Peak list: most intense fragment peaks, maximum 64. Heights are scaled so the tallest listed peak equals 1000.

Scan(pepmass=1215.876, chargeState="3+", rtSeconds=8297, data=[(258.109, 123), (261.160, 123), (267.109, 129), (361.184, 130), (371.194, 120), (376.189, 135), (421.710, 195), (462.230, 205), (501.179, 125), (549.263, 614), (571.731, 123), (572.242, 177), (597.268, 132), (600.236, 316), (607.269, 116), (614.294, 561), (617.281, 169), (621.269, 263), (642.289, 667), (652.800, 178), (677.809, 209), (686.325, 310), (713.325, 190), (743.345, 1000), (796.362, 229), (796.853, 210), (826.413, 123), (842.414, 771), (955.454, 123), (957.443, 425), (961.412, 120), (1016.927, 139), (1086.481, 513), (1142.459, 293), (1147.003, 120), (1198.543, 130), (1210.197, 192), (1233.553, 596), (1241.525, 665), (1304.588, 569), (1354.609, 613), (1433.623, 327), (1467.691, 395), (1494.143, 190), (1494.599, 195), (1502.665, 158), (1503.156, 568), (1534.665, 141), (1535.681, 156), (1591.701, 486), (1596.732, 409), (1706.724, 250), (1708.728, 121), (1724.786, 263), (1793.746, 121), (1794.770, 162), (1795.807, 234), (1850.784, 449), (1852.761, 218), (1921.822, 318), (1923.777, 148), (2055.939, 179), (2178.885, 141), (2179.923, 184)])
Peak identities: 258.109 int(EQ); 261.160 b2; 267.109 int(EH); 361.184 y3; 371.194 int(LEQ); 376.189 b3; 421.710 y8 2+; 462.230 y4; 501.179 int(PGGC(cam)E); 549.263 y5; 571.731 b10 2+; 614.294 a5; 617.281 y11 2+; 621.269 b11 2+; 642.289 b5; 652.800 y12 2+; 677.809 b12 2+; 686.325 y6; 743.345 y7; 796.362 b7; 842.414 y8; 957.443 y9; 961.412 y19 2+; 1016.927 y20-NH3 2+; 1086.481 y10; 1142.459 b10; 1210.197 precursor-NH3 3+; 1233.553 y11; 1241.525 b11; 1304.588 y12; 1354.609 b12; 1433.623 y13; 1467.691 b13; 1494.143 y29-NH3 2+; 1502.665 y29 2+; 1534.665 y14; 1535.681 y14 isotope; 1591.701 y15; 1596.732 b14; 1706.724 y16; 1724.786 b15; 1793.746 y17; 1850.784 y18; 1921.822 y19
Assignment: FLDEHPGGC(cam)EVLLEQAGSDGTEAFEDVGHSTDAR
Chance of being right: 0.99
Not ruled out: none
Modifications: carbamidomethylation on C9
Calculated mass: 3644.5961 Da
Share of listed intensity explained: 79%
Bonds covered: 26 of 33

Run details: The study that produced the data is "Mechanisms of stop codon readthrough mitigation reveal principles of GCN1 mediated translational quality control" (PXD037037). The study's record names Caenorhabditis elegans and Homo sapiens. Digestion enzyme: trypsin. Spectra were recorded on Q Exactive HF using HCD fragmentation.